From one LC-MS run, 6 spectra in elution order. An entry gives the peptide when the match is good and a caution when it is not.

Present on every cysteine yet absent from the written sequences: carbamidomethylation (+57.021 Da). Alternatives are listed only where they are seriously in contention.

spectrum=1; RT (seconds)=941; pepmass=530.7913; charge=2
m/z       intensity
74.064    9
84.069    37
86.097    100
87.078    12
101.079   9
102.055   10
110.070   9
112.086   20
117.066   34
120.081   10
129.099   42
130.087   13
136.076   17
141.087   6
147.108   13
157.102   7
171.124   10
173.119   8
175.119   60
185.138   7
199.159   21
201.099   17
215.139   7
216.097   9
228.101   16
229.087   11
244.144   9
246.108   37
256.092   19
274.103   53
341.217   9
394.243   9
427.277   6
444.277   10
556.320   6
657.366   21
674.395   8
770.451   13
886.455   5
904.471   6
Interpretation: EKETLERR
Posterior probability: 0.80
Matched peaks:
* 86.097 = imm(L/I)
* 102.055 = a1
* 112.086 = imm(R-17)
* 175.119 = y1
* 556.320 = y4-17
* 657.366 = y5-17
* 674.395 = y5
* 886.455 = b7

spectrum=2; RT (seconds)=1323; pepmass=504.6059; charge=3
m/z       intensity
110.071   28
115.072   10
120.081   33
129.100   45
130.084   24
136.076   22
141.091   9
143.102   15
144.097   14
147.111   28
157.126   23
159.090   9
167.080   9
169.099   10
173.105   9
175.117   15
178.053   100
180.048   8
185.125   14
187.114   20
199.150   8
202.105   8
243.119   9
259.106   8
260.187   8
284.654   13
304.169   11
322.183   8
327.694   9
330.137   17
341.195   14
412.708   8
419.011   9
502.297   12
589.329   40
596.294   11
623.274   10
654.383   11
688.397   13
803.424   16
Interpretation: GKHCILDVSGNAIK
Posterior probability: 0.90
Error: +2.2 ppm
Matched peaks:
* 110.071 = imm(H)
* 129.100 = y1-18
* 130.084 = y1-17
* 147.111 = y1
* 169.099 = b2-17
* 330.137 = SGNA internal
* 412.708 = b7^2
* 502.297 = y5
* 589.329 = y6
* 596.294 = b5
* 688.397 = y7
* 803.424 = y8

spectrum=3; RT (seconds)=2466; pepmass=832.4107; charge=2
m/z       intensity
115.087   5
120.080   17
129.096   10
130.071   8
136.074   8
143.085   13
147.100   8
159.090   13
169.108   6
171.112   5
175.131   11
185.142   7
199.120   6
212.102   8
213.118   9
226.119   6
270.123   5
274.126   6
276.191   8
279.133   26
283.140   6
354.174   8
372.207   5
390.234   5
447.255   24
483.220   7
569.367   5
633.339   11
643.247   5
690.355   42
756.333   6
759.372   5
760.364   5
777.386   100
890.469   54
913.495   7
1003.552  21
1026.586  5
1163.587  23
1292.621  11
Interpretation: no reliable match

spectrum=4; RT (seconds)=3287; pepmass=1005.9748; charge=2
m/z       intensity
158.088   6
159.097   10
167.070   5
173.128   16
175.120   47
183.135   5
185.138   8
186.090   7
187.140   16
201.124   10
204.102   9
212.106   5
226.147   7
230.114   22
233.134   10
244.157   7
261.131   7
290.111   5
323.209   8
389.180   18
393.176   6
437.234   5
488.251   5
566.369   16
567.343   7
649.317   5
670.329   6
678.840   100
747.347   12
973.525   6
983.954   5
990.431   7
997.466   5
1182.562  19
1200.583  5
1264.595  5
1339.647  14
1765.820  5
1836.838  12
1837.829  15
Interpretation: TQYFDPLRNEYFFDR
Posterior probability: 0.90
Error: +3.9 ppm
Matched peaks:
* 175.120 = y1
* 212.106 = b2-18
* 230.114 = b2
* 393.176 = b3
* 670.329 = y10-17^2
* 678.840 = y10^2
* 747.347 = y5
* 990.431 = y7
* 997.466 = p-17^2
* 1264.595 = b10
* 1339.647 = y10-17
* 1836.838 = b14
* 1837.829 = b14 M+1

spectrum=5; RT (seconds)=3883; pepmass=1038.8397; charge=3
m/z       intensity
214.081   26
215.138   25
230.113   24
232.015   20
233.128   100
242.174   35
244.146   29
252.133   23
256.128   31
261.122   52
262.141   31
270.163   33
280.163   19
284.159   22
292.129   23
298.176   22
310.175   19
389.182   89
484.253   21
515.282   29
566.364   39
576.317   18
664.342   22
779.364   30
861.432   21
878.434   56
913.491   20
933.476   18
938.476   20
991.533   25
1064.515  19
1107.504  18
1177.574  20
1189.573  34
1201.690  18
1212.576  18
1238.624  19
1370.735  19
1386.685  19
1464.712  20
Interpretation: unknown

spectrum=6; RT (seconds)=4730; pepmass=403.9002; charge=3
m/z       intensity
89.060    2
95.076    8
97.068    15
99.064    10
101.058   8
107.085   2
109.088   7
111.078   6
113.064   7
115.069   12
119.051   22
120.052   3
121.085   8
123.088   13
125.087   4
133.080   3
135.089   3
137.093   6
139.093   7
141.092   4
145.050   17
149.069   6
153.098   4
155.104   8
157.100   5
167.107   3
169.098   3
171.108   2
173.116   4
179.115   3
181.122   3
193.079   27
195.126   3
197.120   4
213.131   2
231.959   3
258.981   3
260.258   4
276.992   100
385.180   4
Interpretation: none found

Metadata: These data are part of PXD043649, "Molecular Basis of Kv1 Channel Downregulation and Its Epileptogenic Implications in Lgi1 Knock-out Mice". Source organism: Mus musculus. Conditions of this sample: extract: anti-Kv1.2 immunoprecipitate (CHAPS-solubilised). Digestion enzyme: trypsin. These spectra were measured on Q Exactive.